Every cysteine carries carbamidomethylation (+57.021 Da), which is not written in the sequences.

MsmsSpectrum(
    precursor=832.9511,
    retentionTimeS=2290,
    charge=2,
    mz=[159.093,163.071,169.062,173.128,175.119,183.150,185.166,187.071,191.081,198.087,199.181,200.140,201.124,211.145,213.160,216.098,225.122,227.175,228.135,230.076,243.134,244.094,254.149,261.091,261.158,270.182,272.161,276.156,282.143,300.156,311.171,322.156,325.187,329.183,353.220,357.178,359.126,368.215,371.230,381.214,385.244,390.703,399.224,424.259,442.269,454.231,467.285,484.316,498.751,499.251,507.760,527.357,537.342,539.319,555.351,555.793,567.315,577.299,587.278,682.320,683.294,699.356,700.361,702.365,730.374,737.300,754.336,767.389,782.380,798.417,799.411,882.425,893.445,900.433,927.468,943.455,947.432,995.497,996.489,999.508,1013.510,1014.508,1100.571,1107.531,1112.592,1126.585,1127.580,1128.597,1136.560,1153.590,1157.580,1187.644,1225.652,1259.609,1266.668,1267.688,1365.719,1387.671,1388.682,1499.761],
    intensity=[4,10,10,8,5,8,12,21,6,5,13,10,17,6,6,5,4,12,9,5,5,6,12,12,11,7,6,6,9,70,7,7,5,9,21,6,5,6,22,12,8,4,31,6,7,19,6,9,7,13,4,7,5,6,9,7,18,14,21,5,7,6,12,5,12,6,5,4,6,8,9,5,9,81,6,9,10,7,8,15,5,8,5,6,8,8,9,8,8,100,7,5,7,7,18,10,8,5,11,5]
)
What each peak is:
| m/z | ion |
|---|---|
| 261.158 | y2 +NK |
| 587.278 | y4 +YY |
| 700.361 | y5 +I |
| 943.455 | y7 +NE |
| 1153.590 | y9 +PL |
| 577.299 | y9^2 |
| 1266.668 | y10 +I |
| 187.071 | b2 +EG |
| 300.156 | b3 +L |
| 399.224 | b4 +V |
| 1136.560 | y9-17 |
| 169.062 | b2-18 |
| 282.143 | b3-18 |
| 381.214 | b4-18 |
| 272.161 | a3 |
| 371.230 | a4 |
| 270.182 | int GLV |
| 325.187 | int PLN |
| 357.178 | int LNE |
| 454.231 | int PLNE |
| 567.315 | int PLNEI |
| 730.374 | int PLNEIY |
Peptide candidates:
1. EGLVIPLNEIYYNK | 0.99
Modifications: none | Theoretical neutral mass: 1663.8821 Da | Precursor mass error: +3.3 ppm | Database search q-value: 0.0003
Another precursor seems to contribute: KNNNDLVQSIMELSG/2 at m/z 831.41, with y2 163.071, y3 276.156, b7 798.417, b10 1126.585, b13 1499.761

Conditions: Peptides were produced with trypsin as the protease. Spectra were acquired by HCD fragmentation.